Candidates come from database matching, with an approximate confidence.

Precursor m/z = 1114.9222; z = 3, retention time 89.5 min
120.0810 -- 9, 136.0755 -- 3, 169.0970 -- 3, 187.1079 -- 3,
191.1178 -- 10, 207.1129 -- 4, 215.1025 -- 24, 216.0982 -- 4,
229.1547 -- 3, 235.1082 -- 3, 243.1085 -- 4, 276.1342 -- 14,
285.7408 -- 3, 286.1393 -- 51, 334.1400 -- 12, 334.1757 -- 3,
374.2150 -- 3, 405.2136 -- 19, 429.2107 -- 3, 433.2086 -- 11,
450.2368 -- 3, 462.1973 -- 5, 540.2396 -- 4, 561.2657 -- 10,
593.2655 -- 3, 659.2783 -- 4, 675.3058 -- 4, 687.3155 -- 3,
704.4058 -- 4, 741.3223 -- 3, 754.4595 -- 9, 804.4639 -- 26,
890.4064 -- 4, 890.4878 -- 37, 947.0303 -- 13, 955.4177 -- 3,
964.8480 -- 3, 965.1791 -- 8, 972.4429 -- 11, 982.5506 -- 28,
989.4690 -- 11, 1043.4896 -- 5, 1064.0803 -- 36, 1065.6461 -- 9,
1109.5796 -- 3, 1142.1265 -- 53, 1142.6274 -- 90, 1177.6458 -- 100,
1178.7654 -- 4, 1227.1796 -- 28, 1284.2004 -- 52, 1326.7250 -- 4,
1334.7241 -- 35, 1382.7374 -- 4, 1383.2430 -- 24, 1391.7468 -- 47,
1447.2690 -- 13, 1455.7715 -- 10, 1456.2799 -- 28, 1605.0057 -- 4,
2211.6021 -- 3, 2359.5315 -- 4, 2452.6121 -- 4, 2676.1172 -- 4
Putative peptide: VDAFQNTNVAGVYAIGDVTGREPLTPVAIAAGR
Assignment confidence: secure, 99%
Mods: none; Formula: C147H236N42O47; Theoretical neutral mass: 3341.7368 Da; Precursor mass error: +2.4 ppm; Share of listed intensity explained: 91%; Bond coverage: 18 of 32; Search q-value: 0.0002; Protein: Glutathione-disulfide reductase (THSYN_16980, A0A2K8UA64); Organism: Candidatus Thiodictyon; Neutral mass: 3341.745 Da; Residues the ladder does not order: V1-D2, G11-V12, G16-D17, V18-T19, G20-E22, P23-T25, P26-I29, A30-R33
Annotated peaks:
120.0810 -- 9 (immonium F), 136.0755 -- 3 (immonium Y), 169.0970 -- 3 (?), 187.1079 -- 3 (a2),
191.1178 -- 10 (?), 207.1129 -- 4 (int(YA-CO)), 215.1025 -- 24 (b2), 216.0982 -- 4 (int(NT)),
229.1547 -- 3 (?), 235.1082 -- 3 (int(YA)), 243.1085 -- 4 (int(QN)), 276.1342 -- 14 (int(FQ)),
285.7408 -- 3 (?), 286.1393 -- 51 (b3), 334.1400 -- 12 (int(DAF)), 334.1757 -- 3 (int(VYA)),
374.2150 -- 3 (y4), 405.2136 -- 19 (a4), 429.2107 -- 3 (int(NTNV)), 433.2086 -- 11 (b4),
450.2368 -- 3 (?), 462.1973 -- 5 (int(DAFQ)), 540.2396 -- 4 (?), 561.2657 -- 10 (b5),
593.2655 -- 3 (?), 659.2783 -- 4 (?), 675.3058 -- 4 (b6), 687.3155 -- 3 (?),
704.4058 -- 4 (y14(2+)), 741.3223 -- 3 (?), 754.4595 -- 9 (y8), 804.4639 -- 26 (y16(2+)),
890.4064 -- 4 (b8), 890.4878 -- 37 (y18(2+)), 947.0303 -- 13 (y19(2+)), 955.4177 -- 3 (?),
964.8480 -- 3 (?), 965.1791 -- 8 (?), 972.4429 -- 11 (b9-NH3), 982.5506 -- 28 (y20(2+)),
989.4690 -- 11 (b9), 1043.4896 -- 5 (?), 1064.0803 -- 36 (y21(2+)), 1065.6461 -- 9 (y11),
1109.5796 -- 3 (?), 1142.1265 -- 53 (y23(2+)), 1142.6274 -- 90 (y23(2+)+i), 1177.6458 -- 100 (y24(2+)),
1178.7654 -- 4 (?), 1227.1796 -- 28 (y25(2+)), 1284.2004 -- 52 (y26(2+)), 1326.7250 -- 4 (?),
1334.7241 -- 35 (y27(2+)), 1382.7374 -- 4 (y28-H2O(2+)), 1383.2430 -- 24 (y28-NH3(2+)), 1391.7468 -- 47 (y28(2+)),
1447.2690 -- 13 (y29-NH3(2+)), 1455.7715 -- 10 (y29(2+)), 1456.2799 -- 28 (y29(2+)+i), 1605.0057 -- 4 (?),
2211.6021 -- 3 (?), 2359.5315 -- 4 (?), 2452.6121 -- 4 (?), 2676.1172 -- 4 (?)

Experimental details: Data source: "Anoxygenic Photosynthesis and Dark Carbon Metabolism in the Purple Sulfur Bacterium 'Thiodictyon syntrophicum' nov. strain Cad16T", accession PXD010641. Organism of origin: Candidatus Thiodictyon syntrophicum str. Cad16. Recorded for this sample: strain: Cad16T; genome: GCA_002813775.1; material: cells from in situ dialysis bag culture; medium: autotrophic Pfennig's medium II; setting: Lake Cadagno chemocline, in situ. Proteolysis: trypsin. The instrument in this experiment was Q Exactive; ions were fragmented by HCD.